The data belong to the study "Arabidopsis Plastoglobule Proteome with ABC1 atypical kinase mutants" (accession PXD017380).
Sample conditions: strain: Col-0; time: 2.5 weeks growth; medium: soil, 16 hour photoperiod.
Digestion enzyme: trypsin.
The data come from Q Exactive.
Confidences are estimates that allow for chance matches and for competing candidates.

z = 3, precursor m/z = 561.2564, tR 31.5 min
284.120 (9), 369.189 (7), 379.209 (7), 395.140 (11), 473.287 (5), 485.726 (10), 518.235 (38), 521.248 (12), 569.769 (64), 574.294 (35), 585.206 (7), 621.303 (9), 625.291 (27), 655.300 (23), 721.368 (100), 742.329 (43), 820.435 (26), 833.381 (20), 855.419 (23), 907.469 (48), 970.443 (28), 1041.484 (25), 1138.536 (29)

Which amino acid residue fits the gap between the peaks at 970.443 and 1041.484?
The spacing comes out at 71.041. That corresponds to alanine (A), residue mass 71.037.

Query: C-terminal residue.
Arginine [R].

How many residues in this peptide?
A total of 15 residues.

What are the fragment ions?
518.235 [y4]; 655.300 [y5 +H]; 742.329 [y6 +S]; 855.419 [y7 +L]; 970.443 [y8 +D]; 485.726 [y8(2+)]; 1041.484 [y9 +A]; 521.248 [y9(2+)]; 1138.536 [y10 +P]; 569.769 [y10(2+)]; 625.291 [y11-18(2+)]; 621.303 [int. PADLSH]

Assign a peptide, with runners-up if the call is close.
DDALEPADLSHPDMR (confidence 0.99)

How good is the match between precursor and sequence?
The mass error is +3.6 ppm, as the calculated m/z is 561.2544.

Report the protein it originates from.
2-methyl-6-phytyl-1,4-hydroquinone methyltransferase, chloroplastic (VTE3, Q9LY74), residues 99 to 113 (shared; other genes: 1).

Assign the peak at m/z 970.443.
m/z 970.443 is due to y8, that is, the last 8 residues (DLSHPDMR), charge 1+.